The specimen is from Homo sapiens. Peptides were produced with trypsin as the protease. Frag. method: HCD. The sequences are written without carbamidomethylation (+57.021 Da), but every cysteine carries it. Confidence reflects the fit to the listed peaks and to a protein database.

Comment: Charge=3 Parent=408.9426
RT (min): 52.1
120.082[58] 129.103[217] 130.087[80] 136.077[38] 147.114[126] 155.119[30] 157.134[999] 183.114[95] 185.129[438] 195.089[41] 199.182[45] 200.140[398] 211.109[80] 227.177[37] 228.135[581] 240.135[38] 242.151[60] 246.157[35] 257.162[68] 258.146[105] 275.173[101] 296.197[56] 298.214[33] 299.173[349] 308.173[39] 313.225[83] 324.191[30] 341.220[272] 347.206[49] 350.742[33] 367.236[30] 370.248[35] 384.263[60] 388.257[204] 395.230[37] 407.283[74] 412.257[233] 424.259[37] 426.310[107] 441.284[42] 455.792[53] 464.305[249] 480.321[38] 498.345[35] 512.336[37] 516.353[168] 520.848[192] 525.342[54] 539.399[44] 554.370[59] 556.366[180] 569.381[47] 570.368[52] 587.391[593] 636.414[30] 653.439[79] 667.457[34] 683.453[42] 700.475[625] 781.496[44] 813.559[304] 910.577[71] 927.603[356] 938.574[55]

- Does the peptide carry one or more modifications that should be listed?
  No, none.

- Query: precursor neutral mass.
  In daltons, 1223.806, from (m/z − 1.00728) × 3.

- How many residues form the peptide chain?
  Length: 11 residues.

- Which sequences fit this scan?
  LAINLLAKLQK (0.99)

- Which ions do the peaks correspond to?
  y1-H2O 129.10, y1-NH3 130.09, y1 147.11, a2 157.13, b2 185.13, internal-LL-CO 199.18, internal-AK 200.14, internal-LL 227.18, internal-IN 228.14, internal-LQ 242.15, y2-H2O 257.16, y2-NH3 258.15, y2 275.17, b3 298.21, internal-AIN 299.17, internal-LAK 313.23, internal-INL 341.22, y6 2+ 350.74, y3-H2O 370.25, a4 384.26, y3 388.26, b4-NH3 395.23, y7 2+ 407.28, b4 412.26, internal-LLAK 426.31, internal-AKLQ 441.28, y8-NH3 2+ 455.79, y8 2+ 464.31, y4-H2O 498.35, y9-NH3 2+ 512.34, y4 516.35, y9 2+ 520.85, b5 525.34, y10 2+ 556.37, y5-NH3 570.37, y5 587.39, y6-NH3 683.45, y6 700.48, y7 813.56, y8-NH3 910.58, y8 927.60

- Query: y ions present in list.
  y1, y2, y3, y4, y5, y6, y7, y8, y9 and y10.

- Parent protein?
  Epidermal growth factor receptor kinase substrate 8-like protein 2 (EPS8L2, Q9H6S3), residues 323 to 333.

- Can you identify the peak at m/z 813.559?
  The peak at m/z 813.559 is the ion y7, which here means the last 7 residues (LLAKLQK), charge 1+.

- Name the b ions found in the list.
  b2, b3, b4 and b5.